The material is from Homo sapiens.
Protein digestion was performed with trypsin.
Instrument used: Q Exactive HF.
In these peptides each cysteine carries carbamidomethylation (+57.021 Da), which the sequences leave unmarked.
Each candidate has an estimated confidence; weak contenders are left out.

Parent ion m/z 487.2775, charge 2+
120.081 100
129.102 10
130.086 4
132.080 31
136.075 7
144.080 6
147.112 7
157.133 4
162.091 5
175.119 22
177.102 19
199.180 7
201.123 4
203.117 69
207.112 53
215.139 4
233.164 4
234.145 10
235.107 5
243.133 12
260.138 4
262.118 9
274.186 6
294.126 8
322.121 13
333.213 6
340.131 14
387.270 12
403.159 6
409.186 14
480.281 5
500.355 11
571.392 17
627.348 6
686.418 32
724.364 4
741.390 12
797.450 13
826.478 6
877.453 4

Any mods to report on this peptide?
Yes. To be listed: deamidation on N3.

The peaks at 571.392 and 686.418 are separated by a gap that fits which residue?
The match is asparagine (N) with deamidation: gap 115.026, residue mass 115.027.

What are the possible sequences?
TWN[Deamidated]AVLLR
Match confidence: near certain
Lower-ranked matches: none

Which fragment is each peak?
[(175.119, "y1"), (500.355, "y4"), (571.392, "y5"), (686.418, "y6"), (403.159, "b3"), (260.138, "a2")]

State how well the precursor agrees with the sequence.
Using the theoretical m/z of 487.2769, one obtains an error of +1.2 ppm.

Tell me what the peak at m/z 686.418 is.
m/z 686.418: y6, the last 6 residues (NAVLLR), charge 1+.